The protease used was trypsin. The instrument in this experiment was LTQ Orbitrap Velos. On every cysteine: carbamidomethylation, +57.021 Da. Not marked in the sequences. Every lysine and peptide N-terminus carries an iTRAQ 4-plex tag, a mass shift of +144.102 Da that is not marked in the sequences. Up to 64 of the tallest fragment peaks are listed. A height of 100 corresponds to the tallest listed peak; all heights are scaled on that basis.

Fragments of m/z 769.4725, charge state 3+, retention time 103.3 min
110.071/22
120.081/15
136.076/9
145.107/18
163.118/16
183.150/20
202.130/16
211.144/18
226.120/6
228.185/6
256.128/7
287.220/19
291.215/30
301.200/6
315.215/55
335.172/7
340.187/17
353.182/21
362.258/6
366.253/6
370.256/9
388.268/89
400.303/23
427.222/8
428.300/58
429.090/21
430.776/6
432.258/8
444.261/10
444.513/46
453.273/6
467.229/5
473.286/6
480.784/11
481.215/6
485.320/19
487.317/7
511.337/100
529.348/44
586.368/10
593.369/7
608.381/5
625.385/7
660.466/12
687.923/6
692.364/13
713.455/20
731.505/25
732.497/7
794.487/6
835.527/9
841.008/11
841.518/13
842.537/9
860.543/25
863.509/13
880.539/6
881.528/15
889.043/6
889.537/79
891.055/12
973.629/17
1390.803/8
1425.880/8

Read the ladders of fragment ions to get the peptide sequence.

For precursor m/z 769.4725 and charge 3+: neutral mass 2305.396 Da.

The y ladder begins at 19.018 (water plus a proton) and is read from the C-terminus:
y1 291.215: +272.197 = K(+144.10)
y2 388.268: +97.053 = P
y3 660.466: +272.198 = K(+144.10)
y4 731.505: +71.039 = A
y5 860.543: +129.038 = E
y6 973.629: +113.086 = L/I
y? 1425.880: +452.251 = a stretch of undetermined residues
Gap from the last y ion to MH+: 880.52 = a stretch of undetermined residues

b series | from N-terminus | start H+ (1.007):
b1 202.130: +201.123 = G with the terminal +144.10
b2 315.215: +113.085 = L/I
b3 428.300: +113.085 = L/I
b4 529.348: +101.048 = T
b? 794.487: +265.139 = a stretch of undetermined residues
b? 881.528: +87.041 = S

Putting the steps together: GLLT(265.139 Da)S(452.251 Da)LEAKPK. This is not a full sequence. L is written for L/I.

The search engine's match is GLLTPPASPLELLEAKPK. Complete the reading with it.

The gap of 265.139 is PPA, calculated 265.143.
The gap of 452.251 is PLEL, calculated 452.263.
Its calculated mass is 2305.399 Da, and the precursor gives 2305.396.

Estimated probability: 99%
Peak identities:
y1+: 291.215
y2+: 388.268
y3+: 660.466
y4+: 731.505
y4++: 366.253
y5+: 860.543
y5++: 430.776
y6+: 973.629
y6++: 487.317
y8++: 608.381
y10+: 1425.880
y10++: 713.455
y13++: 841.008
y14++: 889.537
b1+: 202.130
b2+: 315.215
b3+: 428.300
b4+: 529.348
b7+: 794.487
b8+: 881.528
y2-H2O+: 370.256
y5-H2O+: 842.537
y14-H2O++: 880.539
b4-H2O+: 511.337
b8-H2O+: 863.509
a2+: 287.220
a3+: 400.303
internal PL-CO: 183.150
internal PL: 211.144
internal PAS: 256.128
internal PLE: 340.187
internal PPAS: 353.182
internal SPLE: 427.222
internal PLEL: 453.273
internal EAK: 473.286
internal LEAK: 586.368
intact tag: 145.107
y4+ isotope: 732.497
y13++ isotope: 841.518